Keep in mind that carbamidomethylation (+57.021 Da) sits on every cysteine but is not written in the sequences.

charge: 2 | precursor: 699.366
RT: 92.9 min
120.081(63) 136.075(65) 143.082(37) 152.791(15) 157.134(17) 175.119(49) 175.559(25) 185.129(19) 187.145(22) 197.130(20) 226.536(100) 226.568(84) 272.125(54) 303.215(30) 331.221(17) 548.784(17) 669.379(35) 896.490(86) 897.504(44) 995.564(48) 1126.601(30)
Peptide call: AAEMVNLFTFVR
Match confidence: near certain, 99%
Mods: none | Intensity explained: 46% | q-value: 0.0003 | Residues the ladder does not order: N6-L7, F8-V11
Labelled peaks: imm. F 120.081, b2 143.082, y1 175.119, b3 272.125, y5 669.379, y7 896.490, y8 995.564, y9 1126.601

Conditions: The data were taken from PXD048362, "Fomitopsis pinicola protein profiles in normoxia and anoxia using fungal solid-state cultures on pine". Sample origin: Fomitopsis pinicola. The enzyme used for digestion was trypsin. Instrument = Orbitrap Exploris 480.